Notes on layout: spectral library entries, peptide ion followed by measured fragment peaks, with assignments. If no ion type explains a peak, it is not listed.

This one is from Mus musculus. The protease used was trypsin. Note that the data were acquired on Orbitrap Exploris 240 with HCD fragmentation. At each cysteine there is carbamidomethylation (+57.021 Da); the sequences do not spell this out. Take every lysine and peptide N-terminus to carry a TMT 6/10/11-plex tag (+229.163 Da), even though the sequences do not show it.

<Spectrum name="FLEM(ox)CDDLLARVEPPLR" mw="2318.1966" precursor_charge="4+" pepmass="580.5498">
<peaks>
<pt mz="120.08" ab="237" annotation="immonium F"/>
<pt mz="133.04" ab="266" annotation="immonium C(cam)"/>
<pt mz="175.12" ab="492" annotation="y1"/>
<pt mz="201.12" ab="88" annotation="internal-DL-CO"/>
<pt mz="229.11" ab="54" annotation="internal-DL"/>
<pt mz="230.17" ab="330" annotation="whole tag"/>
<pt mz="344.14" ab="59" annotation="internal-DDL"/>
<pt mz="349.24" ab="129" annotation="a1"/>
<pt mz="368.22" ab="89" annotation="y3-NH3"/>
<pt mz="377.23" ab="711" annotation="b1"/>
<pt mz="391.09" ab="120" annotation="internal-CDD"/>
<pt mz="456.25" ab="56" annotation="internal-ARVE"/>
<pt mz="462.32" ab="123" annotation="a2"/>
<pt mz="465.27" ab="149" annotation="y4-NH3"/>
<pt mz="469.27" ab="127" annotation="y8 2+"/>
<pt mz="482.30" ab="786" annotation="y4"/>
<pt mz="490.31" ab="751" annotation="b2"/>
<pt mz="525.82" ab="362" annotation="y9 2+"/>
<pt mz="582.36" ab="458" annotation="y10 2+"/>
<pt mz="591.36" ab="170" annotation="a3"/>
<pt mz="611.34" ab="54" annotation="y5"/>
<pt mz="619.36" ab="999" annotation="b3"/>
<pt mz="639.87" ab="463" annotation="y11 2+"/>
<pt mz="697.38" ab="300" annotation="y12 2+"/>
<pt mz="702.39" ab="62" annotation="b4-CH4SO"/>
<pt mz="710.41" ab="187" annotation="y6"/>
<pt mz="766.39" ab="123" annotation="b4"/>
<pt mz="768.89" ab="56" annotation="y13-NH3 2+"/>
<pt mz="777.39" ab="167" annotation="y13 2+"/>
<pt mz="777.90" ab="193" annotation="y13 2+ M+1"/>
<pt mz="849.48" ab="88" annotation="y7-NH3"/>
<pt mz="920.52" ab="275" annotation="y8-NH3"/>
<pt mz="1033.60" ab="103" annotation="y9-NH3"/>
</peaks>
</Spectrum>
P(correct): 0.99

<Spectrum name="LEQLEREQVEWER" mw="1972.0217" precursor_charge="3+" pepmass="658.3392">
<peaks>
<pt mz="112.09" ab="137" annotation="immonium R-NH3"/>
<pt mz="159.09" ab="655" annotation="immonium W"/>
<pt mz="175.12" ab="999" annotation="y1"/>
<pt mz="230.17" ab="890" annotation="whole tag"/>
<pt mz="258.10" ab="104" annotation="internal-EQ"/>
<pt mz="316.12" ab="107" annotation="internal-EW"/>
<pt mz="343.25" ab="215" annotation="b1"/>
<pt mz="472.29" ab="339" annotation="b2"/>
<pt mz="473.21" ab="141" annotation="y3-NH3"/>
<pt mz="490.23" ab="360" annotation="y3"/>
<pt mz="499.79" ab="150" annotation="b6 2+"/>
<pt mz="566.27" ab="280" annotation="y8 2+"/>
<pt mz="600.35" ab="574" annotation="b3"/>
<pt mz="619.27" ab="260" annotation="y4"/>
<pt mz="628.34" ab="323" annotation="b8 2+"/>
<pt mz="677.87" ab="186" annotation="b9 2+"/>
<pt mz="713.43" ab="365" annotation="b4"/>
<pt mz="718.34" ab="276" annotation="y5"/>
<pt mz="742.39" ab="694" annotation="b10 2+"/>
<pt mz="815.88" ab="138" annotation="y12 2+"/>
<pt mz="842.47" ab="187" annotation="b5"/>
<pt mz="846.40" ab="166" annotation="y6"/>
<pt mz="899.94" ab="291" annotation="b12 2+"/>
<pt mz="975.44" ab="254" annotation="y7"/>
<pt mz="1114.51" ab="162" annotation="y8-NH3"/>
<pt mz="1243.55" ab="168" annotation="y9-NH3"/>
</peaks>
</Spectrum>
P(correct): 0.99

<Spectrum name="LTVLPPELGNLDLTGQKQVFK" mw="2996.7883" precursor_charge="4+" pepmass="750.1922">
<peaks>
<pt mz="120.08" ab="117" annotation="immonium F"/>
<pt mz="172.07" ab="37" annotation="internal-GN"/>
<pt mz="195.11" ab="33" annotation="internal-PP"/>
<pt mz="201.12" ab="28" annotation="internal-TV"/>
<pt mz="227.10" ab="35" annotation="internal-PE"/>
<pt mz="228.13" ab="35" annotation="internal-NL"/>
<pt mz="230.17" ab="208" annotation="whole tag"/>
<pt mz="324.15" ab="150" annotation="internal-PPE"/>
<pt mz="343.25" ab="43" annotation="b1"/>
<pt mz="376.27" ab="185" annotation="y1"/>
<pt mz="437.23" ab="61" annotation="internal-LPPE"/>
<pt mz="444.30" ab="96" annotation="b2"/>
<pt mz="515.37" ab="83" annotation="a3"/>
<pt mz="523.34" ab="147" annotation="y2"/>
<pt mz="525.35" ab="47" annotation="b3-H2O"/>
<pt mz="543.36" ab="450" annotation="b3"/>
<pt mz="554.36" ab="50" annotation="y5 2+"/>
<pt mz="622.40" ab="66" annotation="y3"/>
<pt mz="624.32" ab="30" annotation="internal-PELGNL"/>
<pt mz="628.45" ab="59" annotation="a4"/>
<pt mz="646.90" ab="136" annotation="y7 2+"/>
<pt mz="656.44" ab="999" annotation="b4"/>
<pt mz="688.91" ab="31" annotation="y8-NH3 2+"/>
<pt mz="697.42" ab="194" annotation="y8 2+"/>
<pt mz="753.96" ab="117" annotation="y9 2+"/>
<pt mz="754.46" ab="121" annotation="y9 2+ M+1"/>
<pt mz="802.96" ab="26" annotation="y10-NH3 2+"/>
<pt mz="811.47" ab="186" annotation="y10 2+"/>
<pt mz="925.03" ab="25" annotation="y12 2+"/>
<pt mz="953.55" ab="67" annotation="y13 2+"/>
<pt mz="954.05" ab="114" annotation="y13 2+ M+1"/>
<pt mz="979.59" ab="107" annotation="b7"/>
<pt mz="1123.13" ab="41" annotation="y16 2+"/>
<pt mz="1292.79" ab="46" annotation="y7"/>
</peaks>
</Spectrum>
P(correct): 0.99